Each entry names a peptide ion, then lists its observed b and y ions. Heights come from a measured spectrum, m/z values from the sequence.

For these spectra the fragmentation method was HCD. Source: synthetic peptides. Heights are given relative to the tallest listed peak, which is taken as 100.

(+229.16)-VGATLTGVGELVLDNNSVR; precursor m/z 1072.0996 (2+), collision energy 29
175.119 [14] = y1
329.239 [43] = b1
457.297 [29] = b3
558.345 [43] = b4
589.305 [100] = y5
671.429 [43] = b5
772.477 [43] = b6
817.416 [14] = y7
829.498 [14] = b7
928.567 [43] = b8
1029.569 [14] = y9
1114.631 [29] = b10
1215.633 [43] = y11
1227.715 [14] = b11
1326.783 [29] = b12
1371.723 [43] = y13
1472.770 [43] = y14
1554.894 [57] = b14
1585.854 [29] = y15
1686.902 [29] = y16
1814.961 [43] = y18

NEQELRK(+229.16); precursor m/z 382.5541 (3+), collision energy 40
266.692 [48] = y2²⁺
323.234 [90] = y3²⁺
376.276 [100] = y1
387.755 [29] = y4²⁺
451.785 [15] = y5²⁺

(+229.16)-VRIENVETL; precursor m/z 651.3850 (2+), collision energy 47
132.102 [46] = y1
233.150 [39] = y2
329.239 [39] = b1
364.237 [94] = b4²⁺
421.258 [100] = b5²⁺
470.793 [16] = b6²⁺
485.340 [20] = b2
535.314 [14] = b7²⁺
598.424 [3] = b3
727.466 [19] = b4
841.509 [41] = b5
940.578 [4] = b6
1069.620 [4] = b7

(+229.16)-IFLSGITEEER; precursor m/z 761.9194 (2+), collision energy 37
175.119 [92] = y1
304.162 [85] = y2
343.254 [100] = b1
433.204 [29] = y3
490.323 [67] = b2
562.247 [6] = y4
603.407 [37] = b3
663.294 [11] = y5
690.439 [27] = b4
747.460 [59] = b5
776.378 [3] = y6
833.400 [18] = y7
860.544 [36] = b6
920.432 [42] = y8
961.592 [16] = b7
1033.516 [36] = y9
1090.635 [14] = b8
1180.584 [85] = y10
1219.677 [17] = b9
1348.720 [17] = b10

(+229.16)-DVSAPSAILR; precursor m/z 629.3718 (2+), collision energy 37
175.119 [57] = y1
288.203 [6] = y2
328.708 [3] = y6²⁺
345.197 [47] = b1
401.287 [4] = y3
444.266 [18] = b2
472.324 [3] = y4
531.298 [29] = b3
559.356 [2] = y5
602.335 [70] = b4
656.409 [32] = y6
699.387 [3] = b5
727.446 [17] = y7
786.419 [28] = b6
814.478 [49] = y8
857.457 [90] = b7
913.547 [100] = y9
970.541 [46] = b8
1083.625 [19] = b9

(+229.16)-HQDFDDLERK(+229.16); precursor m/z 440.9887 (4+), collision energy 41
184.118 [47] = b1²⁺
248.147 [17] = b2²⁺
266.692 [18] = y2²⁺
305.661 [38] = b3²⁺
331.213 [7] = y3²⁺
367.229 [100] = b1
376.276 [38] = y1
379.195 [1] = b4²⁺
387.755 [60] = y4²⁺
436.709 [2] = b5²⁺
445.269 [42] = y5²⁺
495.288 [9] = b2
502.782 [35] = y6²⁺
576.317 [24] = y7²⁺
610.315 [19] = b3
633.830 [9] = y8²⁺

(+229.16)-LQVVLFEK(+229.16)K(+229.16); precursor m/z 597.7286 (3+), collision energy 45
343.254 [58] = b1
367.270 [8] = y2²⁺
376.276 [38] = y1
431.792 [4] = y3²⁺
471.313 [100] = b2
505.326 [10] = y4²⁺
561.868 [10] = y5²⁺
570.381 [66] = b3
611.402 [8] = y6²⁺
660.936 [4] = y7²⁺
669.450 [57] = b4
708.455 [6] = b8²⁺
724.966 [4] = y8²⁺
733.534 [14] = y2
782.534 [31] = b5
862.576 [12] = y3
929.602 [12] = b6
1009.645 [20] = y4
1058.645 [9] = b7
1122.729 [18] = y5
1221.797 [10] = y6
1320.865 [4] = y7